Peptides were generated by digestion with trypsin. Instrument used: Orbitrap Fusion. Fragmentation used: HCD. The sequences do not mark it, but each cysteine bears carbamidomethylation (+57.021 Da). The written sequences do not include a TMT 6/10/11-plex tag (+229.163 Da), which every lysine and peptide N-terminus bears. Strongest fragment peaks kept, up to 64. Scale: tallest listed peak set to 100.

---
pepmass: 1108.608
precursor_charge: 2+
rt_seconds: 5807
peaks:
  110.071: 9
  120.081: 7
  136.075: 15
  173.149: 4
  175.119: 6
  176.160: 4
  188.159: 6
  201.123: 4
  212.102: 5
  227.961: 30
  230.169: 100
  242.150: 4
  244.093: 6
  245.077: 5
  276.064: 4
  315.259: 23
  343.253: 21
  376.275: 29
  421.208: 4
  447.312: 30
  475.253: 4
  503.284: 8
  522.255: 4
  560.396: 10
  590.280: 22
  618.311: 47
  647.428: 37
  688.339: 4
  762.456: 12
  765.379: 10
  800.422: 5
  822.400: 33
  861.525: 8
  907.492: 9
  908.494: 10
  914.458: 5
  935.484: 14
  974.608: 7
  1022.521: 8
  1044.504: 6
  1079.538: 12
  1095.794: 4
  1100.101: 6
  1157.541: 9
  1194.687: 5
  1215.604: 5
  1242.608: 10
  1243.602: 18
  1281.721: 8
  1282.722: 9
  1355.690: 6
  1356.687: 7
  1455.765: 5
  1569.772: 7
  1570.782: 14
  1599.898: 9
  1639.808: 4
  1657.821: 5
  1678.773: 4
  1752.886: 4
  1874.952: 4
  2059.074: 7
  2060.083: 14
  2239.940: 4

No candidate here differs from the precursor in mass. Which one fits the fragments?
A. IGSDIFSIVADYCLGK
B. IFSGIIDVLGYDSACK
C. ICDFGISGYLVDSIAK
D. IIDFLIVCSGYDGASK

The peptide is ICDFGISGYLVDSIAK (C). b and y ions with a match: 2 for A, 3 for B, 20 for C and 2 for D.

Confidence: 99%
Annotated peaks:
120.081,Imm-F
136.075,Imm-Y
201.123,internal IS
230.169,whole tag
276.064,internal CD
315.259,a1
343.253,b1
376.275,y1
421.208,internal ISGY
447.312,y2
503.284,b2
560.396,y3
618.311,b3
647.428,y4
762.456,y5
765.379,b4
822.400,b5
861.525,y6
907.492,a6
908.494,a6 13C
935.484,b6
974.608,y7
1022.521,b7
1079.538,b8
1194.687,y9
1242.608,b9
1281.721,y10
1282.722,y10 13C
1355.690,b10
1356.687,b10 13C
1569.772,b12